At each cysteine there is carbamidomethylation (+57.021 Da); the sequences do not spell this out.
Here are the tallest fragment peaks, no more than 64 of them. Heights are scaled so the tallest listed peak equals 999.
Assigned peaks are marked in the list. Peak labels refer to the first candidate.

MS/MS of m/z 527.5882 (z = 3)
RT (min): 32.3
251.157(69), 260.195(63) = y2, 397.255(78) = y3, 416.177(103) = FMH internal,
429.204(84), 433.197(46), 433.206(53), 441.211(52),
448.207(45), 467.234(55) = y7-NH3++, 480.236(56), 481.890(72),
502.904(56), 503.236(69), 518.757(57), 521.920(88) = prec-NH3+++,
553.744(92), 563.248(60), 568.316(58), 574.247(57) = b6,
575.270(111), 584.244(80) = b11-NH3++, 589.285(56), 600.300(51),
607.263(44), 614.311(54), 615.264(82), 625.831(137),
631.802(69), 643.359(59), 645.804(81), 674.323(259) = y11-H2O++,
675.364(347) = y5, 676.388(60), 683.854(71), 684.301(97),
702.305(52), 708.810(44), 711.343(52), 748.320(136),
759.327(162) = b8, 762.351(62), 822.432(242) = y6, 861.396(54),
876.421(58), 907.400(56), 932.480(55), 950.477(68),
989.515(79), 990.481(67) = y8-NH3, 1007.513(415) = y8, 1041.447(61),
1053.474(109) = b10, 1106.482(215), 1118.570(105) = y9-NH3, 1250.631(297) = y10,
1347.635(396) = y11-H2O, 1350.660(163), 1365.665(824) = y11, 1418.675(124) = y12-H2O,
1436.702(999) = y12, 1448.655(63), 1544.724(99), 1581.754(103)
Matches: {"GSADDKGQFFMHLK": 0.99}
Elemental formula: C70H105N19O21S | Error: -1.6 ppm | Share of listed intensity explained: 60% | Cleavages seen: 9 of 13 | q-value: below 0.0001 | Observed mass: 1579.743 Da

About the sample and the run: The sample analysed here came from Chryseobacterium nematophagum. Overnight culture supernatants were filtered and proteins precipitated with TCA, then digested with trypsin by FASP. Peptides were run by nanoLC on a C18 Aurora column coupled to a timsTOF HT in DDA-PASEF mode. Sample details: material: culture supernatant (secreted proteins); time: overnight culture; extract: TCA precipitation. Digestion of the proteins employed trypsin. Analysis was carried out on timsTOF HT.